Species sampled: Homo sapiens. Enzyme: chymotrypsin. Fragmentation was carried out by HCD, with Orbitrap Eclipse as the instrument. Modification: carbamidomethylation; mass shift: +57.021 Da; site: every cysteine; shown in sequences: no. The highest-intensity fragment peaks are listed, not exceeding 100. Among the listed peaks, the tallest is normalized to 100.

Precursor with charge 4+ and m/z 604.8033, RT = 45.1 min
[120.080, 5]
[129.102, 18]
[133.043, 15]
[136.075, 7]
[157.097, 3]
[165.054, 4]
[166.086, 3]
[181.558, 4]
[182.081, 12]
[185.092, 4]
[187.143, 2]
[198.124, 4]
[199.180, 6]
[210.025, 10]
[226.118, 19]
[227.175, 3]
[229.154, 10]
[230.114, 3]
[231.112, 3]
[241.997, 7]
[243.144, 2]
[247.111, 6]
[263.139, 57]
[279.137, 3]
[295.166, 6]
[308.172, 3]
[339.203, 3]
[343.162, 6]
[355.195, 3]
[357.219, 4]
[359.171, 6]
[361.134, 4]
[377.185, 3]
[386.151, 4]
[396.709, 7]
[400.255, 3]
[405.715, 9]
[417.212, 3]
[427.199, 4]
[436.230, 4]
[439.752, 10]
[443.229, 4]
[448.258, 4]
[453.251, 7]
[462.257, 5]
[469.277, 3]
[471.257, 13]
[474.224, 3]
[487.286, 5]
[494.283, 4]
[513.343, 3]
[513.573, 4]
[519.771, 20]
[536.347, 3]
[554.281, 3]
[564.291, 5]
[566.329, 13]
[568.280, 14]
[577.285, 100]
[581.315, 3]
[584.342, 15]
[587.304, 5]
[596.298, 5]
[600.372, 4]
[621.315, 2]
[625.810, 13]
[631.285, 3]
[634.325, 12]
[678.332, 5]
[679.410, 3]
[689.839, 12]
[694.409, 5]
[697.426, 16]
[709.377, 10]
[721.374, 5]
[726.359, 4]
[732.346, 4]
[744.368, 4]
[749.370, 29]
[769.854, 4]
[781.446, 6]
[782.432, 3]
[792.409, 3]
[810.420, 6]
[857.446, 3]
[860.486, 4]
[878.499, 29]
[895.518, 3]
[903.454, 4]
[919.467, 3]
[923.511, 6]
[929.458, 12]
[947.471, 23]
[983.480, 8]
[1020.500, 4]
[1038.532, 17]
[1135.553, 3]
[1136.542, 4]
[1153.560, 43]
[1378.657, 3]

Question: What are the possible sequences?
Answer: VTRHSQTIDDPQCPSGTKILY, almost certain

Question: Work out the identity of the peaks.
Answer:
577.285 b10^2
1153.560 b10
878.499 y8
519.771 b9^2
226.118 internal-PQ
1038.532 b9
133.043 imm. C(cam)
584.342 internal-PSGTKI
568.280 b10-H2O^2
471.257 internal-PSGTK
625.810 b11^2
689.839 b12^2
182.081 y1
439.752 y8^2
709.377 b6
405.715 b7^2
136.075 imm. Y
453.251 b8-H2O^2
396.709 b7-H2O^2
923.511 b8
199.180 internal-IL-CO
810.420 b7
781.446 y7
343.162 internal-PSGT
295.166 y2
462.257 b8^2
564.291 b5-NH3
694.409 y6
494.283 b4
386.151 internal-PQC
769.854 b13^2
860.486 y8-H2O
198.124 internal-PQ-CO
185.092 internal-PS
1136.542 b10-NH3
513.573 b13^3
1135.553 b10-H2O
157.097 internal-PS-CO
581.315 b5
400.255 internal-GTKI
355.195 b6^2
227.175 internal-IL
230.114 internal-QT
782.432 a7
792.409 b7-H2O
536.347 y4
Likely co-fragmented peptide: GHLQQGGAPTPF/2 at m/z 605.30, with y1 166.086, y2 263.139, b3 308.172, b4 436.230, b6 621.315, b7 678.332, b8 749.370, b10 947.471